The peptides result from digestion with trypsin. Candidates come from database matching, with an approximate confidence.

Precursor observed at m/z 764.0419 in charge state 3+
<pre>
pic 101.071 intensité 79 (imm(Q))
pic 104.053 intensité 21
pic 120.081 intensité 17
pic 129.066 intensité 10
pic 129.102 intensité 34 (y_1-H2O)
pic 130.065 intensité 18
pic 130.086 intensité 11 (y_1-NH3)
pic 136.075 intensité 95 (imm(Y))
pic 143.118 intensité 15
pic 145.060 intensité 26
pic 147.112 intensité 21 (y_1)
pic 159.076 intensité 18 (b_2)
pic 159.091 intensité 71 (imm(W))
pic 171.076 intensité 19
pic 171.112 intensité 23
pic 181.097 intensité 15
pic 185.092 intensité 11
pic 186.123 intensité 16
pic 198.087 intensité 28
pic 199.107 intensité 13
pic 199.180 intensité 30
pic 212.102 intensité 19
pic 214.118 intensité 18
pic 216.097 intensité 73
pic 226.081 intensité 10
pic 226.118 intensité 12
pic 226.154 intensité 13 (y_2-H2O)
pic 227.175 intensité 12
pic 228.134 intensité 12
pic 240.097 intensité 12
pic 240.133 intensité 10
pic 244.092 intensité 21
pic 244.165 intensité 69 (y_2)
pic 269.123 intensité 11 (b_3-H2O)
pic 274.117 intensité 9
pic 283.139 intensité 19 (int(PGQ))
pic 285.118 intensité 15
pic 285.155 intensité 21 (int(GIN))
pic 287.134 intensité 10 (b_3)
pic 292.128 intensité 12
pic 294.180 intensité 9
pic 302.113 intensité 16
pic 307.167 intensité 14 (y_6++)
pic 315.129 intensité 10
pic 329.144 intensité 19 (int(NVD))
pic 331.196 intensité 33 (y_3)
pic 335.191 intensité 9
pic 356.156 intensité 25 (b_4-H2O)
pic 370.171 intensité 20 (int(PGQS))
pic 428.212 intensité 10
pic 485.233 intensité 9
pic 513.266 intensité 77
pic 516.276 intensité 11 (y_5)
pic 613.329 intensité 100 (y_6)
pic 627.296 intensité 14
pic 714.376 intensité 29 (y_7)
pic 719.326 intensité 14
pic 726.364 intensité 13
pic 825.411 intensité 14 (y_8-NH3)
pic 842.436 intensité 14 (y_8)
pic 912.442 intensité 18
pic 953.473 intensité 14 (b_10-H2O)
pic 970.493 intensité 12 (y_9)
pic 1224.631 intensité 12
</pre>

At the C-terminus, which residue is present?
Lysine [K].

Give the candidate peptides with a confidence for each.
ASQSVGINVDWYQQTPGQSPK
Conf.: 0.99
Lower-ranked matches: none